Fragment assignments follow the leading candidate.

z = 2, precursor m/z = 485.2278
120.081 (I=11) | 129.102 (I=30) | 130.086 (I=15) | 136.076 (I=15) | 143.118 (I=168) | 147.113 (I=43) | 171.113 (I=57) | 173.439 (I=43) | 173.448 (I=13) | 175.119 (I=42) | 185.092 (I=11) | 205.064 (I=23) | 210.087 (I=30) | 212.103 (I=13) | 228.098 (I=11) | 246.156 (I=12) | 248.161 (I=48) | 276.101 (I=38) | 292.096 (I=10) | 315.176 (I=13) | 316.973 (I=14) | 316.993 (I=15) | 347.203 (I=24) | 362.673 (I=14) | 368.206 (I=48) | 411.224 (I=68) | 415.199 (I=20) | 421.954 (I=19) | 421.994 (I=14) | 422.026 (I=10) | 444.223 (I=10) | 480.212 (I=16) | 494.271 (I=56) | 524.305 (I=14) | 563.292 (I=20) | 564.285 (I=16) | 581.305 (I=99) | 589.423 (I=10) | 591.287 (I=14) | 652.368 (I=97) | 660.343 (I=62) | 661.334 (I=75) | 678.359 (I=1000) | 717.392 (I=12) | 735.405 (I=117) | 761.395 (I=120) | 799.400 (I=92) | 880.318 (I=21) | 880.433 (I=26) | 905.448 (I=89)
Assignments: 175.119 [y1 +R]; 246.156 [y2 +A]; 347.203 [y3 +T]; 494.271 [y4 +F]; 581.305 [y5 +S]; 678.359 [y6 +P]; 292.096 [b3 +GSM(ox)]; 563.292 [y5-H2O]; 660.343 [y6-H2O]; 661.334 [y6-NH3]; 761.395 [y7-CH4SO]; 228.098 [b3-CH4SO]; 185.092 [PS internal]; 120.081 [imm(F)]
Possible identities:
* GSM(ox)PSFTAR, probability 99%
PTMs: oxidation on M3 | Error: +2.6 ppm | Share of listed intensity explained: 54% | Cleavages seen: 6 of 8 | Precursor neutral mass: 968.441 Da | Order taken from the database: G1-M3

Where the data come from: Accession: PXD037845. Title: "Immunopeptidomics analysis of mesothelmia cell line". Sample: Homo sapiens. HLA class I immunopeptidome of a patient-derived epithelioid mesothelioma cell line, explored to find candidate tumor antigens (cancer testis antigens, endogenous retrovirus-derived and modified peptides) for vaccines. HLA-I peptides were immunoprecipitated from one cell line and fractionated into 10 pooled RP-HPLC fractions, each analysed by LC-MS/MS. Which protease was used? None; the peptides were measured undigested. Measured on Orbitrap Fusion.